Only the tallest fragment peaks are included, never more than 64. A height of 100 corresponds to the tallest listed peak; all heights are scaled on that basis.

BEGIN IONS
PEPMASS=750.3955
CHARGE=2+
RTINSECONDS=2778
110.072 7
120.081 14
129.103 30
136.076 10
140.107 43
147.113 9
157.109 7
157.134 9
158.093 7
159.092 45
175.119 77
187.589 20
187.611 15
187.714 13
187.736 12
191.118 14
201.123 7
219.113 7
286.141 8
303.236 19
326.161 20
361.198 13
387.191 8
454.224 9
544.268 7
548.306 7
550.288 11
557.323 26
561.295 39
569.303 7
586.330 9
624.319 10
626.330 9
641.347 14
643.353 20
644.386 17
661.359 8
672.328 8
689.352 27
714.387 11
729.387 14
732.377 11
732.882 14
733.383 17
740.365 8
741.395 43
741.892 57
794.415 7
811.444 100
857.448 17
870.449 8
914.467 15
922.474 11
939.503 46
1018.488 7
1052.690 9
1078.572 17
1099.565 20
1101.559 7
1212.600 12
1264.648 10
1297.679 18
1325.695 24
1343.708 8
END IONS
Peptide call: AFWRQPAGPGSGIR (99%)
Matched intensity: 58% | From protein: Inactive C-alpha-formylglycine-generating enzyme 2 (SUMF2, Q8NBJ7) | Protein positions: 124-137 | Species: Homo sapiens | Neutral mass: 1498.776 Da
Interpreted peaks: [(811.444, "y9"), (175.119, "y1"), (741.892, "parent-NH3 2+"), (939.503, "y10"), (159.092, "immonium W"), (741.395, "parent-H2O 2+"), (561.295, "b4"), (689.352, "b5"), (643.353, "y7"), (857.448, "b7"), (1078.572, "y11-NH3"), (914.467, "b8"), (120.081, "immonium F"), (191.118, "a2"), (641.347, "y12 2+"), (1212.600, "b12"), (714.387, "y8"), (922.474, "y10-NH3"), (1264.648, "y12-NH3"), (626.330, "y7-NH3"), (586.330, "y6"), (672.328, "b5-NH3"), (661.359, "a5"), (544.268, "b4-NH3"), (548.306, "y11 2+"), (157.109, "y1-H2O"), (569.303, "y6-NH3"), (794.415, "y9-NH3"), (219.113, "b2"), (158.093, "y1-NH3")]

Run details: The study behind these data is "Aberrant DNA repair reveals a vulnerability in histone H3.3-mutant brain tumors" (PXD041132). Species of origin: Homo sapiens. Proteins were subjected to digestion with trypsin. The instrument in this experiment was Q Exactive HF; ions were fragmented by HCD.